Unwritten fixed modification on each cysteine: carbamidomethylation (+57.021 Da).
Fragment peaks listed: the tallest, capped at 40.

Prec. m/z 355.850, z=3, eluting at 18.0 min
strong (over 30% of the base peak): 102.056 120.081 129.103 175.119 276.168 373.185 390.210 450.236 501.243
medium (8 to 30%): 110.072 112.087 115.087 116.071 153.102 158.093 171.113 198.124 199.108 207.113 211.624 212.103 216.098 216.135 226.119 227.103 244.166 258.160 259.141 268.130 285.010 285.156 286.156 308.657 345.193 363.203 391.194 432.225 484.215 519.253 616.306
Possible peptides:
#1 SKFSPENTR: 0.99
Modified residues: none; Molecular formula: C45H72N14O16; Theoretical neutral mass: 1064.5251 Da; Matched intensity: 70%; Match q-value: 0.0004; Order taken from the database: S1-K2
Marked peaks: 175.12 = y1 +R, 276.17 = y2 +T, 390.21 = y3 +N, 519.25 = y4 +E, 616.31 = y5 +P, 308.66 = y5^2, 216.14 = b2 +SK, 363.20 = b3 +F, 450.24 = b4 +S, 158.09 = y1-17, 258.16 = y2-18, 259.14 = y2-17, 373.19 = y3-17, 501.24 = y4-18, 198.12 = b2-18, 199.11 = b2-17, 345.19 = b3-18, 432.23 = b4-18, 216.10 = int(NT), 227.10 = int(PE), 102.06 = imm(E), 112.09 = imm(R-17), 120.08 = imm(F)

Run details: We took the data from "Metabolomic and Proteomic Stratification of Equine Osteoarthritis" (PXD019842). Sample from Equus caballus. Recorded for this sample: material: synovial fluid; extract: native (no depletion). Digested with trypsin. MS/MS acquired on Q Exactive.